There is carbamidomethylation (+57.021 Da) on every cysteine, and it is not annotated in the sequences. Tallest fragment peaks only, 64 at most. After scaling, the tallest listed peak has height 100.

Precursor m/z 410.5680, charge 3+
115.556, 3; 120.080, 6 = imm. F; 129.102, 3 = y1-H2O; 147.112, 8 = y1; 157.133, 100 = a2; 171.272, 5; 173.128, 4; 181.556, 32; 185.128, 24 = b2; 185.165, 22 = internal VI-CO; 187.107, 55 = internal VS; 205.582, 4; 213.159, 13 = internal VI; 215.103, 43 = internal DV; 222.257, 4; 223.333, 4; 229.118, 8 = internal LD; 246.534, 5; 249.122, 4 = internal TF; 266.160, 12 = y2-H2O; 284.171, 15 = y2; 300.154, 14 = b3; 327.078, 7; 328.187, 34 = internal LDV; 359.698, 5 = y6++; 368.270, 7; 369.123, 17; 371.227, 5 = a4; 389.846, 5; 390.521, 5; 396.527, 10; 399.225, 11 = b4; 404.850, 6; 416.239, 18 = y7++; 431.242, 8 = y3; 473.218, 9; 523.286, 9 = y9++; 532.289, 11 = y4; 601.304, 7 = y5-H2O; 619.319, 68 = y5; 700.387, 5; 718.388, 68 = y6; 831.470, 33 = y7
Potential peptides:
1) ALDVIVSTFHK	very strong
Modified residues: none; Elemental formula: C57H92N14O16; Theoretical neutral mass: 1228.6816 Da; Bonds covered: 9 of 10; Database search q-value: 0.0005; Source protein: Protein S100-A4 (S100a4, P07091); Termini: one end was not made by the enzyme; Order not shown by the fragments: A1-L2

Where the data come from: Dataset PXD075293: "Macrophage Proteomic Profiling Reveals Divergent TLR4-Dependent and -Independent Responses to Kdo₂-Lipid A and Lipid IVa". The specimen is from Mus musculus. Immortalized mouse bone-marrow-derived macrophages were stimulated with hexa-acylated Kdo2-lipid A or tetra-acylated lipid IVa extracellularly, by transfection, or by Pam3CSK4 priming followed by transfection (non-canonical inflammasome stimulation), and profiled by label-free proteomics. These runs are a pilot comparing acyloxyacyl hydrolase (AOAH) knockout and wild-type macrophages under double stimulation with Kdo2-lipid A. Recorded for this sample: strain: immortalized bone-marrow-derived macrophages (iBMDM); material: cells; genotype: AOAH knockout; treatment: Pam3CSK4 priming then transfected Kdo2-lipid A (double stimulation); time: 6 h priming then 24 h transfection. The proteins had been digested by trypsin. For these measurements the instrument was LTQ Orbitrap Elite and fragmentation was done by HCD.